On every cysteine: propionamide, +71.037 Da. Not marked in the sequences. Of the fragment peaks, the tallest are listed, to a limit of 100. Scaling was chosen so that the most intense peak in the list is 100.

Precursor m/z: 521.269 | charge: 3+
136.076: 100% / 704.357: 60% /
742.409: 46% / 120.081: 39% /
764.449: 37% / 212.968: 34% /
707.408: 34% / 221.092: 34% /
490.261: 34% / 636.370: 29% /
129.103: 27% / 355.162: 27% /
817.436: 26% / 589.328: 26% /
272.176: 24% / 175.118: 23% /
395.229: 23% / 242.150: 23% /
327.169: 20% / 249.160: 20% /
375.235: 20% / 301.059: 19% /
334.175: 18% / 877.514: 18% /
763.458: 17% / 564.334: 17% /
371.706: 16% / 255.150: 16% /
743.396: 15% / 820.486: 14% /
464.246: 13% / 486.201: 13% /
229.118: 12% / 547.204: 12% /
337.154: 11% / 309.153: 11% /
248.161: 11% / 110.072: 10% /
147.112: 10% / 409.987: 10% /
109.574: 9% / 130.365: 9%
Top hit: EGSVMLQIDVDTVR
ID confidence: high
Formula: C65H112N18O24S
Explained intensity: 24%
Organism: Bos taurus
Order taken from the database: E1-Q7, T12-V13
Explained peaks:
175.12 y(1)
375.24 y(3)
490.26 y(4)
589.33 y(5)
704.36 y(6)
817.44 y(7)
464.25 y(8)-H2O 2+
355.16 b(4)-H2O
486.20 b(5)-H2O

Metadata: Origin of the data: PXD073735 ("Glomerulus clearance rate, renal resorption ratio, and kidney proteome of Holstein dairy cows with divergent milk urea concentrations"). Sampled organism(s): Bos taurus. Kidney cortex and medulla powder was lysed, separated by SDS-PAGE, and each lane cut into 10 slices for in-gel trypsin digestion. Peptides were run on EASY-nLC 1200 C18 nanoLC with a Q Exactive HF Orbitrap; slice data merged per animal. Conditions of this sample: strain: German Holstein; material: kidney cortex and medulla; medium: total mixed ration, 15% crude protein. Protease for the digest: trypsin. Mass spectrometer used: Q Exactive HF.